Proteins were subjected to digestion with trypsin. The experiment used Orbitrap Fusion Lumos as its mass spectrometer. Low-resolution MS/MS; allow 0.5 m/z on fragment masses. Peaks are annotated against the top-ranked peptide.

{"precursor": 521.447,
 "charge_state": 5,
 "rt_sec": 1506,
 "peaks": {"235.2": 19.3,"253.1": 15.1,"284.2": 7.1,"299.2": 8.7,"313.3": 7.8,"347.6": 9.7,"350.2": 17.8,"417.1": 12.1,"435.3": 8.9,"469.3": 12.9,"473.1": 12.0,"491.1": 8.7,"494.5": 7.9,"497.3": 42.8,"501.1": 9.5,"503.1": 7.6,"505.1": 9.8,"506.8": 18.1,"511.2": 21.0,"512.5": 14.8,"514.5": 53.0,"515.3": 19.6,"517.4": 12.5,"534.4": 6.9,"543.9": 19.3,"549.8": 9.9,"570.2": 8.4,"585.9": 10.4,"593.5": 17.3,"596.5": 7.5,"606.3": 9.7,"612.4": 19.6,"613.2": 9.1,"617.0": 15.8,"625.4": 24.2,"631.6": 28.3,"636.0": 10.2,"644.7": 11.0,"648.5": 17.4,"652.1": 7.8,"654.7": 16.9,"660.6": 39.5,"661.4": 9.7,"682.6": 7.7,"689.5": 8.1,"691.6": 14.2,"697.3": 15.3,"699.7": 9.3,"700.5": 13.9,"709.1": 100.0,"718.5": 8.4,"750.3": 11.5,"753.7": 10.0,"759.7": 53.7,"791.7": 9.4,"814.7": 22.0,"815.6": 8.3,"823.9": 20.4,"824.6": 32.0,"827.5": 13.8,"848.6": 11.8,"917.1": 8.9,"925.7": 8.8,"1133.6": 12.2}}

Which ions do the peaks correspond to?
y13^2+ (709.1), y14^2+ (759.7), b4 (497.3), y12^2+ or y19^3+ (660.6), y8 (824.6), y18^3+ (631.6), b5 (625.4), y15^2+ (823.9), b10^2+ or y15-18^3+ (543.9), y14^3+ (506.8), b3 (350.2), y11^2+ (617.0), b2 (253.1), y13^3+ (473.1), b5^2+ (313.3), y6 (596.5), y2 (284.2)

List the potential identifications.
HDPFQSGGMETPSHDRVEAGAIHK
Match confidence: 99%

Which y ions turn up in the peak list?
y2, y6, y8, y11, y13, y14, y15 and y18.

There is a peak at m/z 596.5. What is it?
m/z 596.5 = y6; the last 6 residues (AGAIHK), charge 1+.

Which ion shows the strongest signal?
The ion at m/z 709.1 is y13^2+, corresponding to the last 13 residues (PSHDRVEAGAIHK), charge 2+.

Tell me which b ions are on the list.
b2, b3, b4 and b5.